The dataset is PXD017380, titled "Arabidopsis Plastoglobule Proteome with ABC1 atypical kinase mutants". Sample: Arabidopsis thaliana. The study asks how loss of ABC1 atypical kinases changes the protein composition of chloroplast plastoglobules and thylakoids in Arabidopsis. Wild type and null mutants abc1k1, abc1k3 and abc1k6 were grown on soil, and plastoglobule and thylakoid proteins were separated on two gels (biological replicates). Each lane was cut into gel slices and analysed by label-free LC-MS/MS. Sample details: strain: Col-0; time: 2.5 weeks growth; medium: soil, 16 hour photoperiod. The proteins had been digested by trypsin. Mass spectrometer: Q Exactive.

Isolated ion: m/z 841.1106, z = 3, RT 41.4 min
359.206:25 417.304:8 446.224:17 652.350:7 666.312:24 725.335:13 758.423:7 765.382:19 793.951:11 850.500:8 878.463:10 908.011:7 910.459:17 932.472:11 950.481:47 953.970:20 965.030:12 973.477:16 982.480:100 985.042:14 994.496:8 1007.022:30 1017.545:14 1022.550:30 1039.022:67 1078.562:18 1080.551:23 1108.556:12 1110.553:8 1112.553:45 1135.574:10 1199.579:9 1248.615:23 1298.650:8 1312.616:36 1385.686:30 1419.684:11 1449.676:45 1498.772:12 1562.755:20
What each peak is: {"446.22": "y4", "666.31": "y6 +GY", "765.38": "y7 +V", "878.46": "y8 +I", "1312.62": "y12", "1449.68": "y13 +H", "725.34": "y13++", "1562.76": "y14 +I", "910.46": "y17++ +GSI", "953.97": "y18++ +S", "982.48": "y19++ +G", "1039.02": "y20++ +L", "1112.55": "y21++ +F", "932.47": "y9-NH3", "1248.62": "y12-CH4SO", "950.48": "y19-CH4SO++", "973.48": "y19-H2O++", "1007.02": "y20-CH4SO++", "1080.55": "y21-CH4SO++"}
Candidates, best first: {"ALLFLGSGSIIHSM[Oxidation]EAIVGYSPDK": "99%"}
Calculated monoisotopic mass: 2520.2934 Da; Intensity explained: 68%; Taxon: Arabidopsis thaliana; Observed mass: 2520.310 Da